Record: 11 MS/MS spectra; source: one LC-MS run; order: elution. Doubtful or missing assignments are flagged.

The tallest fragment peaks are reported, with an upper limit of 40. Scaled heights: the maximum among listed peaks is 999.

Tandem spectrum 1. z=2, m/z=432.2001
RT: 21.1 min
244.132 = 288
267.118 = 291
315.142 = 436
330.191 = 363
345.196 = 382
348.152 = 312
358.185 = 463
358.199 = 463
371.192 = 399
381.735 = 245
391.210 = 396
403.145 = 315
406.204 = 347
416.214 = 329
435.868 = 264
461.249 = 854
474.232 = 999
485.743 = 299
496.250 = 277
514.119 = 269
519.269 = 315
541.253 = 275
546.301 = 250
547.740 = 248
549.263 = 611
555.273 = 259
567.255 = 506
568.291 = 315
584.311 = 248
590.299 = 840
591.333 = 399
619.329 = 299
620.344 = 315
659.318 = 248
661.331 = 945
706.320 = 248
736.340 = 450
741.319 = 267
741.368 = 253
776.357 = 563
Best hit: SDAEWQK 0.95
Modifications: none | Observed mass: 862.386 Da
Ions assigned: b4+ (403.145), y3+ (461.249), y4+ (590.299), y5+ (661.331), y6+ (776.357)

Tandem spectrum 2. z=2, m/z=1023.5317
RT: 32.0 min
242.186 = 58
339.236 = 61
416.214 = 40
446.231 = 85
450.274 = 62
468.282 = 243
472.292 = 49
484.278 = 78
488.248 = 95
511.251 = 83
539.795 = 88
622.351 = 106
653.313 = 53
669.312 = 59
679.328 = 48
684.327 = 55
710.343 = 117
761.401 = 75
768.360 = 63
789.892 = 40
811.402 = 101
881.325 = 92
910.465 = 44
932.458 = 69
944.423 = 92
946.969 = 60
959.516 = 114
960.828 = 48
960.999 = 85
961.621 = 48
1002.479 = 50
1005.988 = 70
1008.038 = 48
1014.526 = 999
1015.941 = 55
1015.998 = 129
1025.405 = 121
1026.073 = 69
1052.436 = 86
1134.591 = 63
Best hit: EPIKPGESGQITVTYNGAGK 0.90
Modifications: none | Observed mass: 2045.049 Da
Ions assigned: int(IK) (242.186), int(PIK) (339.236), y5+ (446.231), b4-H2O+ (450.274), b4+ (468.282), b6+ (622.351), y7+ (710.343), y16++ (789.892), y9+ (910.465), p-H2O++ (1014.526), y11-NH3+ (1134.591)

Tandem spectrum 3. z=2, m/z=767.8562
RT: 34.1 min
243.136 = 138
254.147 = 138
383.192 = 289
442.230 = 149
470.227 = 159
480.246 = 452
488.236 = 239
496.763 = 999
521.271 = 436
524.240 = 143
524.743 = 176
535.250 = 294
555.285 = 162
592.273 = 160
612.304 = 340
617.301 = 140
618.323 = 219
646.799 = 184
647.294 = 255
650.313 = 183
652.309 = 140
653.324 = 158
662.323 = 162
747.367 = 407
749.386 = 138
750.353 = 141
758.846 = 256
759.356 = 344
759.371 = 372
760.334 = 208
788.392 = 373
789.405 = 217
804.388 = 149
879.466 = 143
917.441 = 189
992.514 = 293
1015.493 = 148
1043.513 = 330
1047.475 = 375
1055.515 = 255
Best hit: LETGSPADTEMDIR 0.60 or something unlisted 0.40
Observed mass: 1533.698 Da
Ions assigned: b2+ (243.136), b4-H2O+ (383.192), b5-H2O+ (470.227), b5+ (488.236), y9++ (524.240), y9++ iso1 (524.743), y12++ (646.799), p-H2O++ (758.846), p-NH3++ (759.356), y9+ (1047.475)

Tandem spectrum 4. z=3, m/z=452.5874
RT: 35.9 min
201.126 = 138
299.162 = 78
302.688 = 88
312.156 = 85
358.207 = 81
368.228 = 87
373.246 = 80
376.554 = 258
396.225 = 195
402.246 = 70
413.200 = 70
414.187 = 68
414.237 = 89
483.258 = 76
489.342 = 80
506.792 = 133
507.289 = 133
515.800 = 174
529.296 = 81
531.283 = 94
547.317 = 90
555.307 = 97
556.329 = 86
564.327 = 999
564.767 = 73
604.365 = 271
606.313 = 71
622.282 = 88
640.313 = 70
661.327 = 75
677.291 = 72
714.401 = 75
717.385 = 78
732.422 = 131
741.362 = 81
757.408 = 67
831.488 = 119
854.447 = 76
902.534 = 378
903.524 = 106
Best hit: DLPQAVQDTIKK 0.99
Modifications: none | Observed mass: 1354.740 Da
Ions assigned: a2+ (201.126), y5++ (302.688), y6-NH3++ (358.207), y10+++ (376.554), int(PQAV) (396.225), y4+ (489.342), y9-H2O++ (506.792), y9-NH3++ (507.289), y9++ (515.800), y10++ (564.327), y5+ (604.365), y6+ (732.422), y7+ (831.488), y8+ (902.534)

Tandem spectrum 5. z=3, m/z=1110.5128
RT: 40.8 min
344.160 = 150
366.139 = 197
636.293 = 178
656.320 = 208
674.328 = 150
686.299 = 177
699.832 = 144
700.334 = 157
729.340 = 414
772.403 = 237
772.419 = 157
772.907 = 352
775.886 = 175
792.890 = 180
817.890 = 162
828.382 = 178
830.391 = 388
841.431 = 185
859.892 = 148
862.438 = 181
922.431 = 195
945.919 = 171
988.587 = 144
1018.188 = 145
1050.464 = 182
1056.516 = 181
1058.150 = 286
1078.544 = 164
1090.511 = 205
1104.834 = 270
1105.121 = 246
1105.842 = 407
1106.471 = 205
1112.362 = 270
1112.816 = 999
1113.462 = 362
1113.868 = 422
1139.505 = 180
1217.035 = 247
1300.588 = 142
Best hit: KSDSDPVTPENTNTPYGESPVSQAEGAYFNK 0.60 or something unlisted 0.40
Observed mass: 3328.517 Da
Ions assigned: b12++ (636.293), b7+ (729.340), b8+ (830.391), y17++ (922.431), b20-NH3++ (1050.464), p-NH3+++ (1104.834)

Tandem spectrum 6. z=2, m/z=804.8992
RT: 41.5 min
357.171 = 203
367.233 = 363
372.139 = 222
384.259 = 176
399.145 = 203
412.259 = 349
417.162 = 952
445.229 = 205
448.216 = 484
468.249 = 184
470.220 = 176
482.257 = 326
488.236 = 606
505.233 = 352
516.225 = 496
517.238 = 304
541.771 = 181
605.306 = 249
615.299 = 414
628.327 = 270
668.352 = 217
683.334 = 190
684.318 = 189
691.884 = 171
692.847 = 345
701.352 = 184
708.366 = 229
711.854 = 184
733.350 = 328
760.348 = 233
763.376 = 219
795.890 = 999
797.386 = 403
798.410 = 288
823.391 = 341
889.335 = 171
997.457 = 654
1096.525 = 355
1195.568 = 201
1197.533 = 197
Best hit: QIGISDYVEVSQDR 0.90
Modifications: none | Observed mass: 1607.784 Da
Ions assigned: a4+ (384.259), b4+ (412.259), b5-NH3+ (482.257), y4+ (505.233), y12++ (684.318), y6+ (733.350), b7-NH3+ (760.348), p-H2O++ (795.890), y10+ (1197.533)

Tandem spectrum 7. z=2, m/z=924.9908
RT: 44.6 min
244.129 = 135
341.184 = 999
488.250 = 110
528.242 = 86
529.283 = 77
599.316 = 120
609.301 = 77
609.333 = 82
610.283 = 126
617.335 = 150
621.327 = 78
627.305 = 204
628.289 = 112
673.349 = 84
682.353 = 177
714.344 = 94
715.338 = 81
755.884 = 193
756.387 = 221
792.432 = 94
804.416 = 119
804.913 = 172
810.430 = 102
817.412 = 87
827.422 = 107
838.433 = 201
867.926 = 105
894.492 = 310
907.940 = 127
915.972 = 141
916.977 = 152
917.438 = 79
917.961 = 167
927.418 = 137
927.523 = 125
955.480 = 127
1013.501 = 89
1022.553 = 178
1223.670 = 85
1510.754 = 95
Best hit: GQDLGGVSIQPTLSVSYK 0.90
Modifications: none | Observed mass: 1847.967 Da
Ions assigned: int(GVS) (244.129), b6+ (528.242), a7+ (599.316), b7-H2O+ (609.301), b7-NH3+ (610.283), b7+ (627.305), b8+ (714.344), b9+ (827.422), y8+ (894.492), p-H2O++ (915.972), b10+ (955.480), y9+ (1022.553)

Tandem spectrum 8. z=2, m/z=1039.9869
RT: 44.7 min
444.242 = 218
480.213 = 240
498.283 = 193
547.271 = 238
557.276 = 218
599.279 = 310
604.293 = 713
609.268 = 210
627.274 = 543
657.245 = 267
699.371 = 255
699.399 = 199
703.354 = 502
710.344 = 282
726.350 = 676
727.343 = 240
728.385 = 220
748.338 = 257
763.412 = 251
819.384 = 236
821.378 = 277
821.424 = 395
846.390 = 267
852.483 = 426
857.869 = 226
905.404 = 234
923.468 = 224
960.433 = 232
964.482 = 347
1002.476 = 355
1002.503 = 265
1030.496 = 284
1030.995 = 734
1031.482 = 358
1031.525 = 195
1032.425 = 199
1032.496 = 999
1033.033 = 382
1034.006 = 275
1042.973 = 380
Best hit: YGTSAFVSSNTNFVGLDGDK 0.90
Modifications: none | Observed mass: 2077.959 Da
Ions assigned: b5+ (480.213), y5+ (547.271), a6+ (599.279), y6+ (604.293), b6-H2O+ (609.268), b6+ (627.274), y7+ (703.354), b7+ (726.350), y9+ (964.482), p-H2O++ (1030.995), p-NH3++ (1031.482)

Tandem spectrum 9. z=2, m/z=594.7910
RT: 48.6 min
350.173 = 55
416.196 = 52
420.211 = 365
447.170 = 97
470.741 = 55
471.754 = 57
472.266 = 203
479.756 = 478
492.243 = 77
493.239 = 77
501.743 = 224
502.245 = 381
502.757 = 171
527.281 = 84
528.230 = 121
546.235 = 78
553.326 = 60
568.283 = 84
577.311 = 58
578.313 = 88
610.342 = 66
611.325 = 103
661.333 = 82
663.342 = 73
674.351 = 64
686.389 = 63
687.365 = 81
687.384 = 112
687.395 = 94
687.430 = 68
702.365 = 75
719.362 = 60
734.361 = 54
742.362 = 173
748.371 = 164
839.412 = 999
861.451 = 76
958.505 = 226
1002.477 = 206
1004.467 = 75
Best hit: SVYPMMSVFK 0.90
Modifications: none | Observed mass: 1187.567 Da
Ions assigned: b3+ (350.173), y7++ (420.211), int(PMMS) (447.170), y8++ (501.743), y5+ (611.325), y6+ (742.362), y7+ (839.412), y8+ (1002.477)

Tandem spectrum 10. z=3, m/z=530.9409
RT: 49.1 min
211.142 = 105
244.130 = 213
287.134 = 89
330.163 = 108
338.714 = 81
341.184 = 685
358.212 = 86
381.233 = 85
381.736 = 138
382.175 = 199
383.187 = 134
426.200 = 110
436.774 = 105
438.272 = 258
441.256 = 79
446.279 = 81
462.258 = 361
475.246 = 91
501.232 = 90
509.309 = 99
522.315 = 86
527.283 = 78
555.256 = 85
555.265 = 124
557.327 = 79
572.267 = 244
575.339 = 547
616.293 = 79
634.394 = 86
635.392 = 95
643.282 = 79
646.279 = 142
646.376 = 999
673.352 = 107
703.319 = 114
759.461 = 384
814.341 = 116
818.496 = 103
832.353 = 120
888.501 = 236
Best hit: GEVSAGAMELALSEVK 0.90
Modifications: none | Observed mass: 1589.801 Da
Ions assigned: int(SAGA) (287.134), int(LSE) (330.163), b5-H2O+ (426.200), y4+ (462.258), b6+ (501.232), y5-H2O+ (557.327), b7+ (572.267), y5+ (575.339), y6+ (646.376), b8+ (703.319), y7+ (759.461), b9-H2O+ (814.341), b9+ (832.353), y8+ (888.501)

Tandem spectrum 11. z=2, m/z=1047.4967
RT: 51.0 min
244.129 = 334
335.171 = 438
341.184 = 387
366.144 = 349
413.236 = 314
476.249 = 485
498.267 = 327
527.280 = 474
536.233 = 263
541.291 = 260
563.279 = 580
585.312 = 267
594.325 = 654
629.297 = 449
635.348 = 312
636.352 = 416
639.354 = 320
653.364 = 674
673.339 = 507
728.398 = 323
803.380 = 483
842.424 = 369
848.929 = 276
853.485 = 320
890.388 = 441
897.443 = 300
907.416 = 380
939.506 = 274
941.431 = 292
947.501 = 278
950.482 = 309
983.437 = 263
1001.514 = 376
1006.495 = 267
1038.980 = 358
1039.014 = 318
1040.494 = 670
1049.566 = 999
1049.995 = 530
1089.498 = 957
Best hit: AAGYLSDDLVAQNFDFYGK 0.90
Modifications: none | Observed mass: 2092.979 Da
Ions assigned: b5+ (476.249), b6+ (563.279), y5+ (629.297), y7+ (890.388), p-NH3++ (1038.980), y9+ (1089.498)

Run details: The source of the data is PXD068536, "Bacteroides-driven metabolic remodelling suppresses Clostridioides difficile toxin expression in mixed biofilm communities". Species of origin: Phocaeicola dorei CL02T00C15. The study asks how Bacteroides species change Clostridioides difficile toxin expression in mixed biofilms. Proteomics compares Phocaeicola (Bacteroides) dorei biofilms grown alone with biofilms co-cultured with C. difficile, three biological replicates each. Conditions of this sample: strain: CL02T00C15; medium: SAB+ broth. The enzyme used for digestion was trypsin. Which instrument? timsTOF Pro.